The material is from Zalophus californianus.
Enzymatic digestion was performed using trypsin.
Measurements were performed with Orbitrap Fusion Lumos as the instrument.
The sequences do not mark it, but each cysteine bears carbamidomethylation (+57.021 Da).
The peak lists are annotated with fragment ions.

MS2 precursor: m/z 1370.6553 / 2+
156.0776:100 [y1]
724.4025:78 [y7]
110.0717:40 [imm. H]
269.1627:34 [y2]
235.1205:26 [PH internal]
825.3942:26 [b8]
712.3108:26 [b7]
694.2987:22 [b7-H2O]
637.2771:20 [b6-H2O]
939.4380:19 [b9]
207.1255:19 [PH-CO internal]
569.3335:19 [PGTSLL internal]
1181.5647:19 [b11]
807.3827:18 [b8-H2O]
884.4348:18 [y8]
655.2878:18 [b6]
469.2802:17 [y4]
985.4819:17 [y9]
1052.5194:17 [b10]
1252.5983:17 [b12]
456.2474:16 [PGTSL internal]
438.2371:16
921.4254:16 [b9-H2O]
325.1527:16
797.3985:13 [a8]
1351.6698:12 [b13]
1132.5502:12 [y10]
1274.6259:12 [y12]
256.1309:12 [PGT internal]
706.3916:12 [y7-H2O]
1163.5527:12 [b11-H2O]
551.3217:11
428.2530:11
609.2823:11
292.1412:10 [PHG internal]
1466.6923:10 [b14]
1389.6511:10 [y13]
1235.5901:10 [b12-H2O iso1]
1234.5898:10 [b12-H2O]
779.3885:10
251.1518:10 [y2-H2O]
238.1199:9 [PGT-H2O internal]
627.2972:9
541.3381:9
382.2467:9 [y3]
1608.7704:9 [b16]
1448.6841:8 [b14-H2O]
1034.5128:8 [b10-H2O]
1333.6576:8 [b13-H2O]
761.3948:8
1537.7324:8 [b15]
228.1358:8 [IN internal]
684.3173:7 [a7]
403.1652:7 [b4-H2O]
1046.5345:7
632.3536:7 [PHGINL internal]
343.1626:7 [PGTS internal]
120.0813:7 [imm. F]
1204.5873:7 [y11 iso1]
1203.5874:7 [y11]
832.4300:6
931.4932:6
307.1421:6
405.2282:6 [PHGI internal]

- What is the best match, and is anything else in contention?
  EFGSPHGINLEAVDAAFTCPGTSLLH
Est. probability: 99%
Next best: none in contention

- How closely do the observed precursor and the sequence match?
  The calculated m/z equals 1370.6554; accordingly, the error equals -0.1 ppm.

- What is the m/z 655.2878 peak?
  m/z 655.2878, ion b6, the first 6 residues (EFGSPH), charge 1+.